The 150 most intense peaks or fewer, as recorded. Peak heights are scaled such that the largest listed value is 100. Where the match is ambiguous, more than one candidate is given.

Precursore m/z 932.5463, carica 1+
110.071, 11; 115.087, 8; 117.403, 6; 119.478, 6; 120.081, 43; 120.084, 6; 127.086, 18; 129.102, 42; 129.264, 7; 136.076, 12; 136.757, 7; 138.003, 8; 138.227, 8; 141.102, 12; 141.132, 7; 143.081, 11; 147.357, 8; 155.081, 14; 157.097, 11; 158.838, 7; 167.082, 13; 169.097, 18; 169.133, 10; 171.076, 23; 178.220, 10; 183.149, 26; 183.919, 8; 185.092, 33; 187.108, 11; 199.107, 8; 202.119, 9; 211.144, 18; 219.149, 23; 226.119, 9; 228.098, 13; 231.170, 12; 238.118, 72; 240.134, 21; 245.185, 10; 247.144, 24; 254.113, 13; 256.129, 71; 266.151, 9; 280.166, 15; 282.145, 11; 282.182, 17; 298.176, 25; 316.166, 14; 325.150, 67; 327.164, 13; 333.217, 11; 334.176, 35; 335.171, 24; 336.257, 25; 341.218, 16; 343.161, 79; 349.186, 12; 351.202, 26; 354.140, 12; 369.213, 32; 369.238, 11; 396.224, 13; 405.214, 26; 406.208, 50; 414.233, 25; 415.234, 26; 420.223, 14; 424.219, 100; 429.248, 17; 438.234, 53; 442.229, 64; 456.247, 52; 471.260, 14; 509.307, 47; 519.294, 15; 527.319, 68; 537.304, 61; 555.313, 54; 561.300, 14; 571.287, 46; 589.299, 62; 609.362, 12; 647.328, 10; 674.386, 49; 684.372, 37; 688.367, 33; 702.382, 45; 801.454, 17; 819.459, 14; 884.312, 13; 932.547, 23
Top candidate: LPSASVFVL
Confidence: firm, 99%
Chemical formula: C45H73N9O12
Theoretical neutral mass: 931.5379 Da
Error: +1.2 ppm
Intensity explained: 49%
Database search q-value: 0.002
Protein's organism: Homo sapiens
Neutral mass: 931.539 Da
Labelled peaks: 231.17 y2 | 819.46 y8 | 211.14 b2 | 298.18 b3 | 369.21 b4 | 456.25 b5 | 555.31 b6 | 702.38 b7 | 801.45 b8 | 351.20 b4-H2O | 438.23 b5-H2O | 537.30 b6-H2O | 684.37 b7-H2O | 183.15 a2 | 341.22 a4 | 527.32 a6 | 674.39 a7 | 932.55 parent | 238.12 internal PSA-H2O | 256.13 internal PSA | 316.17 internal SVF-H2O | 334.18 internal SVF | 343.16 internal PSAS | 405.21 internal ASVF | 442.23 internal PSASV | 589.30 internal PSASVF | 120.08 imm. F

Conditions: Species sampled: Homo sapiens. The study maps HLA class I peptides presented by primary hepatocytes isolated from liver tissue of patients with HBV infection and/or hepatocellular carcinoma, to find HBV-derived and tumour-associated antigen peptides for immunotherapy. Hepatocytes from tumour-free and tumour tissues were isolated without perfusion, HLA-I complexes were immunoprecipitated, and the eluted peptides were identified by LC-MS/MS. Recorded for this sample: extract: HLA-I bound peptides (immunoprecipitation). The peptides went into the measurement without being digested by a protease. Acquisition: HCD on Orbitrap Fusion Lumos.